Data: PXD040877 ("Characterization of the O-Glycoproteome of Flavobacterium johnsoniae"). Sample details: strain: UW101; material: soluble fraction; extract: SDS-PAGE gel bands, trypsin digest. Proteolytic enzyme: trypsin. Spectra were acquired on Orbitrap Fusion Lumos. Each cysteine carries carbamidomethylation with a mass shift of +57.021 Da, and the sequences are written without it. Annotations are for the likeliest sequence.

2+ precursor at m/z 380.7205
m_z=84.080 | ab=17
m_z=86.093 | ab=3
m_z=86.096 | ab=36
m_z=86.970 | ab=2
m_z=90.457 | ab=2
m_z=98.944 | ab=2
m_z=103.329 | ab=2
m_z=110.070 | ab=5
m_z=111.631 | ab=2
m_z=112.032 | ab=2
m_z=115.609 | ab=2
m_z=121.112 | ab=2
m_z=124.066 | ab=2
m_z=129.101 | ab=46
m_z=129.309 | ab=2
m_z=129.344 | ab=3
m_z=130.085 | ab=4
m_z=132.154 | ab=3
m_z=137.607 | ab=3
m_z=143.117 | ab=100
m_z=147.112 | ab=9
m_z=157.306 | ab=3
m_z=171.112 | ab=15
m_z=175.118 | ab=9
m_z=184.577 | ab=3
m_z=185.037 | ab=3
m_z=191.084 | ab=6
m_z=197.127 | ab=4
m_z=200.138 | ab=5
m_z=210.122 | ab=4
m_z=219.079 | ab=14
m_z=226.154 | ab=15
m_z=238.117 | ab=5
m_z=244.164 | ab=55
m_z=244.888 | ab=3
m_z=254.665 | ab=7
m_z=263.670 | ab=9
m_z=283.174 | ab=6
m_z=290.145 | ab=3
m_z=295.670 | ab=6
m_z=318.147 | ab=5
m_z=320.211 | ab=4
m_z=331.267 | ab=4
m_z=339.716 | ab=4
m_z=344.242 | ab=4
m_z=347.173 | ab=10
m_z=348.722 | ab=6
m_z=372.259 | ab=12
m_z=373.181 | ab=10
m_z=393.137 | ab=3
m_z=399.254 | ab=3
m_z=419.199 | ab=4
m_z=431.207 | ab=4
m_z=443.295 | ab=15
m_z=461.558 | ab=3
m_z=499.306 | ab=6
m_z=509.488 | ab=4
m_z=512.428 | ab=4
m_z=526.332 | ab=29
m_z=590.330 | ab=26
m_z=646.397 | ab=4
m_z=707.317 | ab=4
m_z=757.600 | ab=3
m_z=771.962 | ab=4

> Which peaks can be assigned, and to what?
147.112: y1 +K, 244.164: y2 +P, 372.259: y3 +K, 443.295: y4 +A, 590.330: y5 +M(ox), 295.670: y5^2+, 171.112: b2 +GL, 318.147: b3 +M(ox), 129.101: y1-H2O, 130.085: y1-NH3, 226.154: y2-H2O, 526.332: y5-CH4SO, 263.670: y5-CH4SO^2+, 143.117: a2, 348.722: prec-CH4SO^2+, 191.084: int(M(ox)A-CO), 200.138: int(AK), 219.079: int(M(ox)A), 347.173: int(M(ox)AK), 84.080: immonium K-NH3, 86.096: immonium L/I

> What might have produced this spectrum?
GLM(ox)AKPK
Match confidence: near certain

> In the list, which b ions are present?
b2 and b3.

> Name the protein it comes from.
DNA-directed RNA polymerase subunit beta' (rpoC, A5FIJ4), residues 754 to 760.